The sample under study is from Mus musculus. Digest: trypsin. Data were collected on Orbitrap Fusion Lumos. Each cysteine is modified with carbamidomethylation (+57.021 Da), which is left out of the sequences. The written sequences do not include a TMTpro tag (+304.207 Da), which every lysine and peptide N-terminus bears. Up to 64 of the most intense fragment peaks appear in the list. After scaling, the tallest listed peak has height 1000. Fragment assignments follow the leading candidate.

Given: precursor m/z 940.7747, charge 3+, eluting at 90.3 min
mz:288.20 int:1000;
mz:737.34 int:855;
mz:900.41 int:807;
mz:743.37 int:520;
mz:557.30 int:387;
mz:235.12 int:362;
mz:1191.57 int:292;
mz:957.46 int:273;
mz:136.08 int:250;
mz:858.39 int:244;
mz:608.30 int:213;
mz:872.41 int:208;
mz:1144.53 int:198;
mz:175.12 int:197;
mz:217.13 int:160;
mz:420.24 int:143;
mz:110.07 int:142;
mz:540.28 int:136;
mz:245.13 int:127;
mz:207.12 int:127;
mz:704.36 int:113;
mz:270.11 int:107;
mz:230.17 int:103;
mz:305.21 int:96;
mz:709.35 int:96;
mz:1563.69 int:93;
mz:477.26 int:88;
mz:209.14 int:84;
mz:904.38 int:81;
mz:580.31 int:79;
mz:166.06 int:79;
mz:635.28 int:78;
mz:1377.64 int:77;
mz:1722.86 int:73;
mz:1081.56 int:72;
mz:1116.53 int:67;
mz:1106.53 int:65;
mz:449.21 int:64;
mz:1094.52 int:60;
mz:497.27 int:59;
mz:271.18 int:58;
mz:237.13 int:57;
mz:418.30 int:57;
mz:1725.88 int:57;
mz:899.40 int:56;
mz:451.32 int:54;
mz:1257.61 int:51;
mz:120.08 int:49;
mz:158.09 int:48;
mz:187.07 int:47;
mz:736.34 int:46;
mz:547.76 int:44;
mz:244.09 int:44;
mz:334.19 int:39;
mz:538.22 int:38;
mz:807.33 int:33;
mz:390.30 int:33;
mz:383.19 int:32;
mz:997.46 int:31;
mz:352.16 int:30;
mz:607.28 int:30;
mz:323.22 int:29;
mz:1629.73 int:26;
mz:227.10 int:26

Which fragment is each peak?
immonium H: 110.07
immonium F: 120.08
immonium Y: 136.08
y1-17: 158.09
y1: 175.12
int GE: 187.07
int PH-28: 207.12
int HV-28: 209.14
int PF-28: 217.13
int EP: 227.10
int PH: 235.12
int HV: 237.13
int GEG: 244.09
int PF: 245.13
int PGD: 270.11
y2-17: 271.18
y2: 288.20
intact tag: 305.21
int PHV: 334.19
int HVD: 352.16
int PGDL: 383.19
b1: 420.24
int PHVD: 449.21
b2: 477.26
y5-17: 540.28
y10^2: 547.76
y5: 557.30
a3: 580.31
b3: 608.30
int PHVDGE: 635.28
a4: 709.35
b4: 737.34
y7: 743.37
y8: 858.39
a5: 872.41
b5: 900.41
y9: 957.46
b6: 997.46
y10: 1094.52
a7: 1116.53
b7: 1144.53
y11: 1191.57
b8: 1257.61
y13: 1377.64
y15: 1563.69
b12: 1629.73

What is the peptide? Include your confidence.
DGMEYPFIGEGEPHVDGEPGDLR
P(correct): 99%
Alternatives: none